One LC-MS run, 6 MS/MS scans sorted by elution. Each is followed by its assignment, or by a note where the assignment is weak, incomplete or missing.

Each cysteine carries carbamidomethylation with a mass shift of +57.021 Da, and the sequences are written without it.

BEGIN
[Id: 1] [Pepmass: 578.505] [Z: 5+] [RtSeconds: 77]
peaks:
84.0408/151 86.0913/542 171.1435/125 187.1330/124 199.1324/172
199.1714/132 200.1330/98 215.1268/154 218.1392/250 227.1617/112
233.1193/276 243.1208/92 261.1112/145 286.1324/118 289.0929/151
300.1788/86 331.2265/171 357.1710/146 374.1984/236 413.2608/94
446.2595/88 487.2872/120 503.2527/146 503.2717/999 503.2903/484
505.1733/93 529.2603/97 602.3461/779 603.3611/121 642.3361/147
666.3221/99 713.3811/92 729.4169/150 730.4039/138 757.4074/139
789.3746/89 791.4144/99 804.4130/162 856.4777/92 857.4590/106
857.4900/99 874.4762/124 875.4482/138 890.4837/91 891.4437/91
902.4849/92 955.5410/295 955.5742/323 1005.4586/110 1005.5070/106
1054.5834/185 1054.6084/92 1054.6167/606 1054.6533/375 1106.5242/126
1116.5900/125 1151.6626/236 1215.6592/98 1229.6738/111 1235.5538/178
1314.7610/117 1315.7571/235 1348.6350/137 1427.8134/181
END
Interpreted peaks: 446.2595 -> y4, 487.2872 -> PYLI internal, 503.2903 -> y5, 505.1733 -> TDCQ internal, 602.3461 -> y6, 666.3221 -> y12-NH3²⁺, 713.3811 -> y7-NH3, 729.4169 -> PYLILE internal, 730.4039 -> y7, 955.5410 -> b9, 1005.4586 -> y9, 1054.6167 -> b10, 1106.5242 -> y10, 1151.6626 -> b11, 1235.5538 -> y11, 1348.6350 -> y12, 1427.8134 -> b13
Ranked matches:
- VVTLIGKDEVPYLILETDCQVGDIAK: 90%
Bond coverage: 12 of 25 | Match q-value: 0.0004

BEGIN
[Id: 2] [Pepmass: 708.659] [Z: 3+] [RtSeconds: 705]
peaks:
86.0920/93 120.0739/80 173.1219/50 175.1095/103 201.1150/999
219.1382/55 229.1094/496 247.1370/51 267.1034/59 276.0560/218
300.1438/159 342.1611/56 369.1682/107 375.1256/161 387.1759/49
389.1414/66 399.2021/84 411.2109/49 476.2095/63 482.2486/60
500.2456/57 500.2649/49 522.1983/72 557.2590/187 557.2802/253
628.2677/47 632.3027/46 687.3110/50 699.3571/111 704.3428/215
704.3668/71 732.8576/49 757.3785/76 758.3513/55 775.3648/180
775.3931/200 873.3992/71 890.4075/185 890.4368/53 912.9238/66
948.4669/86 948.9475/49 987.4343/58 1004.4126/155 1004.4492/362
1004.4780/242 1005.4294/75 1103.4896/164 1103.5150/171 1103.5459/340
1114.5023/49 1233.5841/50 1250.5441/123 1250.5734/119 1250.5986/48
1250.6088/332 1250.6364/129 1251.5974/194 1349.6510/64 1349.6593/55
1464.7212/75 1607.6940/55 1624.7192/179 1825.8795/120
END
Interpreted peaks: 399.2021 -> y3, 476.2095 -> FVND internal, 482.2486 -> y4-H2O, 500.2649 -> b5, 522.1983 -> CDVF internal, 557.2802 -> y5, 687.3110 -> y6-NH3, 704.3428 -> y6, 732.8576 -> y13²⁺, 757.3785 -> y7-H2O, 758.3513 -> y7-NH3, 775.3931 -> y7, 873.3992 -> y8-NH3, 890.4075 -> y8, 912.9238 -> y16²⁺, 987.4343 -> y9-NH3, 1004.4492 -> y9, 1103.5150 -> y10, 1233.5841 -> y11-NH3, 1250.5986 -> y11, 1349.6593 -> y12, 1607.6940 -> b15-NH3, 1624.7192 -> b15
Ranked matches:
- DLASLCDVFVNDAFGTSHR: 99%
Bond coverage: 13 of 18 | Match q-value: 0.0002 | Taxon: Helicobacter pylori

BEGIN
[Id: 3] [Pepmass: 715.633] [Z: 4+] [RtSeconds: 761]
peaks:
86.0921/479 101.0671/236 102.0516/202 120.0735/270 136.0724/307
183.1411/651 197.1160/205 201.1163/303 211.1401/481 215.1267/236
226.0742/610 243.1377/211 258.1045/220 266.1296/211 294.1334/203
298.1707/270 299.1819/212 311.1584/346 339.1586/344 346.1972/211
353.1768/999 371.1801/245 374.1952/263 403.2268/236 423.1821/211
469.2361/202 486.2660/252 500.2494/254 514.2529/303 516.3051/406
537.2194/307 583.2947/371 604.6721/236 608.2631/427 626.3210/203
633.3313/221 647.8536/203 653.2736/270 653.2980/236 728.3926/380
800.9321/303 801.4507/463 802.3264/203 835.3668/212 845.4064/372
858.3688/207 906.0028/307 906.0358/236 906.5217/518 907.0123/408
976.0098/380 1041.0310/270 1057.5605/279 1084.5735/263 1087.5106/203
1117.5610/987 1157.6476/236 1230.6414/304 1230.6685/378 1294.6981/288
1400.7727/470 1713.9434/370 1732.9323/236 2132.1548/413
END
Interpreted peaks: 243.1377 -> b2, 353.1768 -> b3-H2O, 486.2660 -> LQFP internal, 500.2494 -> b4-H2O, 728.3926 -> b6, 800.9321 -> y15²⁺, 845.4064 -> y7, 906.0028 -> y17²⁺, 1057.5605 -> y20-H2O²⁺, 1117.5610 -> y10, 1230.6414 -> y11, 1713.9434 -> y16, 2132.1548 -> y20
Ranked matches:
- ELQFPLYGTPLSLGLIGSKFDEHGLK: 90%
Bond coverage: 8 of 25 | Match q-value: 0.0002 | Taxon: Helicobacter pylori

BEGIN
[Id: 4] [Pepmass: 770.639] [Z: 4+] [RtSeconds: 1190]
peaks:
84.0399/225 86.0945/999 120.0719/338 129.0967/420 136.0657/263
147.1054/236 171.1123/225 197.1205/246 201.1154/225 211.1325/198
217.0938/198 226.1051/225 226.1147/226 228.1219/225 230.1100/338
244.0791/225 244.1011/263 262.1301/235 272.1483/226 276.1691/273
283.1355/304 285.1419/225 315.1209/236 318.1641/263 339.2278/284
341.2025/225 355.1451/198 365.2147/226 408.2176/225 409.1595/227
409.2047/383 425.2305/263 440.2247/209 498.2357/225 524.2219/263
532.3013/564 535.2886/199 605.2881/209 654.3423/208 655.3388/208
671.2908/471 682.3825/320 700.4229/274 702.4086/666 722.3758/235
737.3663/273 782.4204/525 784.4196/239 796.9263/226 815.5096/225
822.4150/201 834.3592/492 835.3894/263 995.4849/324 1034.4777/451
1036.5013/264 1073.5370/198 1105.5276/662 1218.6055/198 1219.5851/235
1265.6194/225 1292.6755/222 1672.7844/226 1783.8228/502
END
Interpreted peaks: 86.0945 -> imm(L/I), 230.1100 -> a2, 365.2147 -> PAPV internal, 409.2047 -> y3, 524.2219 -> y4, 605.2881 -> b6-NH3, 671.2908 -> y5, 834.3592 -> y6, 1034.4777 -> y8, 1105.5276 -> y9, 1218.6055 -> y10
Ranked matches:
- QEPAPVVEEKPAVESGTIIASIYFDFDK: 60%
- something unlisted: 40%

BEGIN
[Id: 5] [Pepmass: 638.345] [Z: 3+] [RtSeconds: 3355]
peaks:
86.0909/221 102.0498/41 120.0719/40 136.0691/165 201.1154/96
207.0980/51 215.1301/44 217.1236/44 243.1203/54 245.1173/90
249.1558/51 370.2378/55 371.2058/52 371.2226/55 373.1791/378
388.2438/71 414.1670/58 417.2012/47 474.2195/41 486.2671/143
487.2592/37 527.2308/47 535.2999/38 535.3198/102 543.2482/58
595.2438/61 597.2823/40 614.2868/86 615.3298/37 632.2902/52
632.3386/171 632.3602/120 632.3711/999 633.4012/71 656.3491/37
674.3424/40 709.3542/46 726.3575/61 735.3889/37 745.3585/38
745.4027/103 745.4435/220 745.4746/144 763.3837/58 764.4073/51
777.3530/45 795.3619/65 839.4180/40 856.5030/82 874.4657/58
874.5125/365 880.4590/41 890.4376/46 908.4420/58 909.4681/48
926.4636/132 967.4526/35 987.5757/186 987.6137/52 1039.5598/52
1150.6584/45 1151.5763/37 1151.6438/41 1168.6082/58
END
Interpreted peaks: 371.2226 -> y3-NH3, 487.2592 -> ELPF internal, 535.3198 -> y4, 632.3386 -> precursor-H2O³⁺, 632.3711 -> y5, 674.3424 -> b7-H2O, 745.4027 -> b8-H2O, 745.4746 -> y6, 763.3837 -> b8, 856.5030 -> y7-H2O, 874.5125 -> y7, 908.4420 -> b9-H2O, 926.4636 -> b9, 987.5757 -> y8, 1039.5598 -> b10, 1150.6584 -> y9, 1168.6082 -> b11
Ranked matches:
- LSLSFGSAYIELPFQIK: 90%
Bond coverage: 6 of 16 | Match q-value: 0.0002

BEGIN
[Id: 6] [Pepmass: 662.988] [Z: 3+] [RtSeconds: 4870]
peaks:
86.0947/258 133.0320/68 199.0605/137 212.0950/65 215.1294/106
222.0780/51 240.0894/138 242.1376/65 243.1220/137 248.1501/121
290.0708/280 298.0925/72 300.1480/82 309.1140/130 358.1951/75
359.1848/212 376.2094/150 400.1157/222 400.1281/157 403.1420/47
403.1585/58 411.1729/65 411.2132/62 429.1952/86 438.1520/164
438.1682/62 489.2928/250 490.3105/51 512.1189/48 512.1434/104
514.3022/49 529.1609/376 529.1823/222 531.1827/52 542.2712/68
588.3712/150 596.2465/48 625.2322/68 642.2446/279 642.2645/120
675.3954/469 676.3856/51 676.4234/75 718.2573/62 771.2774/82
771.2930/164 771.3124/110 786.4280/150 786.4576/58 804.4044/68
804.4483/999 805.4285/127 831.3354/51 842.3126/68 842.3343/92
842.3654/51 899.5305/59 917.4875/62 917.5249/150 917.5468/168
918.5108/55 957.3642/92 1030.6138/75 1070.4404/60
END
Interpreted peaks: 86.0947 -> imm(L/I), 400.1281 -> b3, 429.1952 -> LEAD internal, 512.1434 -> b4-NH3, 529.1609 -> b4, 588.3712 -> y5, 625.2322 -> b5-NH3, 642.2645 -> b5, 675.3954 -> y6, 771.2930 -> b6, 786.4280 -> y7-H2O, 804.4483 -> y7, 842.3343 -> b7, 899.5305 -> y8-H2O, 917.5249 -> y8, 957.3642 -> b8, 1030.6138 -> y9, 1070.4404 -> b9
Ranked matches:
- [-17.0265]-QQCELEADLIESVLQTK: 99%
Bond coverage: 10 of 16 | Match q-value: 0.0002

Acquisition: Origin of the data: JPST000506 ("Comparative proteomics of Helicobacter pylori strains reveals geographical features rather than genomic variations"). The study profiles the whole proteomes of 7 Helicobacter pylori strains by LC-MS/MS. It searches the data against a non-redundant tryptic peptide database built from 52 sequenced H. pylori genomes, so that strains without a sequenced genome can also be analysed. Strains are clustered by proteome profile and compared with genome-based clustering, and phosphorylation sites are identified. Experimental condition: organism: Helicobacter pylori. enzyme=trypsin.